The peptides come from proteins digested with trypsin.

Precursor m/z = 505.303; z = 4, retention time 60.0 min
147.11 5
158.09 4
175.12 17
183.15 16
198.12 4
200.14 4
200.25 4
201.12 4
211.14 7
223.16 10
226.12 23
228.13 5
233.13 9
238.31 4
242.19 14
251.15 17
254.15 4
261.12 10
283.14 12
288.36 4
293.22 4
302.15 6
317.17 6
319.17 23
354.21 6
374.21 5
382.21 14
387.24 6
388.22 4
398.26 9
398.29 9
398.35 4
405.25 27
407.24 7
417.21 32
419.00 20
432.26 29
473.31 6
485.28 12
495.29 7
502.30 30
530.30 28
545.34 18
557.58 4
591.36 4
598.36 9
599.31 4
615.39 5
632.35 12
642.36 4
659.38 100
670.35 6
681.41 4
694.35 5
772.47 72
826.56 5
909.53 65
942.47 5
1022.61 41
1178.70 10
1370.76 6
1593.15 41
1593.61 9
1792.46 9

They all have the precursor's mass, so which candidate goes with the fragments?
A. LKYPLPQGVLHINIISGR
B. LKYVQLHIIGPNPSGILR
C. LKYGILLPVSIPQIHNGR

Result: A, LKYPLPQGVLHINIISGR. Matches (b and y ions) = 13 for A, 4 for B and 4 for C.

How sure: high
Peak identities:
  158.09 y1-NH3
  175.12 y1
  183.15 int. PL-CO
  198.12 int. PQ-CO
  200.14 int. IN-CO
  201.12 int. IS
  211.14 int. PL
  223.16 int. LH-CO
  226.12 int. PQ
  228.13 int. IN
  233.13 int. YP-CO
  242.19 b2
  251.15 int. LH
  261.12 int. YP
  283.14 int. PQG
  302.15 y3-NH3
  319.17 y3
  374.21 int. YPL
  382.21 int. PQGV
  387.24 b3-H2O
  388.22 b3-NH3
  405.25 b3
  407.24 int. GVLH
  432.26 y4
  485.28 b4-NH3
  495.29 int. PQGVL
  502.30 b4
  545.34 y5
  598.36 b5-NH3
  615.39 b5
  632.35 int. PQGVLH
  642.36 y6-NH3
  659.38 y6
  772.47 y7
  909.53 y8
  1022.61 y9
  1178.70 y11